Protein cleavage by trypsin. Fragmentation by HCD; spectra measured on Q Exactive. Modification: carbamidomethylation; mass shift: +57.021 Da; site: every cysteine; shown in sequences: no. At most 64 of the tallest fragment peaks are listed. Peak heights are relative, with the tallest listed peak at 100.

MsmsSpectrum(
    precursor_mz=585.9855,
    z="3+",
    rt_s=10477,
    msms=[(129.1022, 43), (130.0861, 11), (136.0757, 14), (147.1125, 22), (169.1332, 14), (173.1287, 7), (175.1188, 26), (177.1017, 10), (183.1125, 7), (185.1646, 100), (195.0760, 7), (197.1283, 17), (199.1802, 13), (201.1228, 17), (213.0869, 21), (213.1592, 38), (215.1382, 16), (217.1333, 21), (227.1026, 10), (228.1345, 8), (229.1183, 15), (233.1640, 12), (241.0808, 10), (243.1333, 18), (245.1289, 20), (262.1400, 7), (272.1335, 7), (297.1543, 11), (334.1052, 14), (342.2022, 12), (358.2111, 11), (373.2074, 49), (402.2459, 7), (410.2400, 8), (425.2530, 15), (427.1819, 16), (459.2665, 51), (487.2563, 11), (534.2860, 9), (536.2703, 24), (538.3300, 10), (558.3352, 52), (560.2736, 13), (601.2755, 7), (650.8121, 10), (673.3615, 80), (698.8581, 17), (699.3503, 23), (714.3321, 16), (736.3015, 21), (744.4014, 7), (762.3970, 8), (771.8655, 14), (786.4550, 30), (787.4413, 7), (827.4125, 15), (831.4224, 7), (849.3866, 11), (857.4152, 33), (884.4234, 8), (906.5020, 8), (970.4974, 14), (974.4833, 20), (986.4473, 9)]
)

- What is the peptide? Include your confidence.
  * ADM[+15.9949]VKPGAAIIDVGINR (99%)

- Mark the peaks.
  - y6+, 673.3615
- y5+, 558.3352
- y4+, 459.2665
- b9+, 857.4152
- y7+, 786.4550
- y1+, 175.1188
- b10+, 970.4974
- b3+, 334.1052
- internal IID, 342.2022
- internal PGAA, 297.1543
- internal PGAAI, 410.2400
- b10-CH4SO+, 906.5020
- y2-NH3+, 272.1335
- y3+, 402.2459
Likely interfering peptide: VPFLEPDPEK, charge 2, m/z 585.81; its peaks: y1+ 147.1125, b2+ 197.1283, y3+ 373.2074, y6+ 714.3321, y7+ 827.4125, y8+ 974.4833